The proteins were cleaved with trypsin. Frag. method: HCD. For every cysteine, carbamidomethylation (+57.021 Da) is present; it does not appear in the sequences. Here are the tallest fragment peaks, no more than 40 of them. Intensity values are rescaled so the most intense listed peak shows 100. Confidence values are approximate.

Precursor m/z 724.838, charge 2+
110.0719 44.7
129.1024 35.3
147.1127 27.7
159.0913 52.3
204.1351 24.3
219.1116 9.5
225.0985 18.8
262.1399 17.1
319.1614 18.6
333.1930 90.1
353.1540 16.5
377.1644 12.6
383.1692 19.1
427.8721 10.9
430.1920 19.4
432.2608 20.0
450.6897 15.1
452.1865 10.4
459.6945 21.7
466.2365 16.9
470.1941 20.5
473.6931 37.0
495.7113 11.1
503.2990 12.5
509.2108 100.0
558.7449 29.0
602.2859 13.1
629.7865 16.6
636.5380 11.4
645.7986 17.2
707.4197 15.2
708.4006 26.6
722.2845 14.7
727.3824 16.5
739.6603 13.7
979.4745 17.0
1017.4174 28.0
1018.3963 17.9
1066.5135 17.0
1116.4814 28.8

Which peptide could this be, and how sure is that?
* ASSHSHDSHAVWK	confident

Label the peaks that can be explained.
[(110.07, "immonium H"), (129.10, "y(1)-H2O"), (147.11, "y(1)"), (159.09, "immonium W"), (225.10, "internal SH"), (333.19, "y(2)"), (383.17, "b(4)"), (432.26, "y(3)"), (452.19, "b(5)-H2O"), (470.19, "b(5)"), (473.69, "b(9)^2"), (503.30, "y(4)"), (509.21, "b(10)^2"), (558.74, "b(11)^2"), (602.29, "y(10)^2"), (645.80, "y(11)^2"), (722.28, "b(7)"), (727.38, "y(6)"), (979.47, "y(8)"), (1017.42, "b(10)"), (1066.51, "y(9)"), (1116.48, "b(11)")]

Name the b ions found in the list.
b4, b5, b7, b9, b10 and b11.

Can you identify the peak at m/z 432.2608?
The peak at m/z 432.2608 is the ion y(3), which here means the last 3 residues (VWK), charge 1+.

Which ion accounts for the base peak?
What appears at m/z 509.2108 is b(10)^2, namely the first 10 residues (ASSHSHDSHA), charge 2+.

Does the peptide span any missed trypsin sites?
None.